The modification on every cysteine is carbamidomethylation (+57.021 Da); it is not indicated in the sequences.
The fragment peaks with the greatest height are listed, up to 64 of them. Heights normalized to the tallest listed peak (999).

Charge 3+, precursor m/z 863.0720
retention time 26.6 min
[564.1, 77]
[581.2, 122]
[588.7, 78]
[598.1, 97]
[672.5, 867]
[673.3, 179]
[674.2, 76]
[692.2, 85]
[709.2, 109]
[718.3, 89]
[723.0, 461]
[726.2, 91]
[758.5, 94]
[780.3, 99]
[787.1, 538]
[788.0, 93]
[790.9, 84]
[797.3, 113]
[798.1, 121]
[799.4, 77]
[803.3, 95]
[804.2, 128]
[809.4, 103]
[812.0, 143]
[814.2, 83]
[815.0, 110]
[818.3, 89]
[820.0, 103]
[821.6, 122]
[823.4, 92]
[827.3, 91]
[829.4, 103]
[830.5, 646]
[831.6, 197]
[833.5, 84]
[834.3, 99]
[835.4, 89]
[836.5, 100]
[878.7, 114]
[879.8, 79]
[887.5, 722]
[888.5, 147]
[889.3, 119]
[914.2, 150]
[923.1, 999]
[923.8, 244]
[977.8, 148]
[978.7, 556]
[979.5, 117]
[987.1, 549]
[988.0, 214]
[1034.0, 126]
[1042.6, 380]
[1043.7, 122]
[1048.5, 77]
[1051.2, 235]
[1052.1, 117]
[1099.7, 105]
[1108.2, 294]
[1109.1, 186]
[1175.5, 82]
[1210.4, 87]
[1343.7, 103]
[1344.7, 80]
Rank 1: GSNNNQQANSGATPAQAEEKETNVK
Est. probability: 0.99
Not ruled out: none
Modified residues: none; Intensity explained: 50%; Protein match: RNA-binding protein (TCDM_00524, V5BSB1); Position in protein: 396-420; Stretches of unproven order: G1-N4, P14-A15, Q16-E19, K20-K25
Assignments: 718.3 [y6] | 1175.5 [y10] | 588.7 [y10++] | 1343.7 [y12 +PA] | 672.5 [y12++] | 723.0 [y13++ +T] | 758.5 [y14++ +A] | 787.1 [y15++ +G] | 830.5 [y16++ +S] | 887.5 [y17++ +N] | 923.1 [y18++ +A] | 987.1 [y19++ +Q] | 1051.2 [y20++ +Q] | 1108.2 [y21++ +N] | 814.2 [b8] | 726.2 [b7-NH3] | 797.3 [b8-NH3 or b17-H2O++] | 1344.7 [y12 M+1]

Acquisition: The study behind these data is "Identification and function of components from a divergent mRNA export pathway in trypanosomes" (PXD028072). Source species: Trypanosoma cruzi Dm28c. The sample: strain: Dm28c; treatment: pull-down bait TcSub2. Peptides were generated by digestion with trypsin. Measured on LTQ Orbitrap XL ETD. MS2 resolution: low (0.5 m/z tolerance).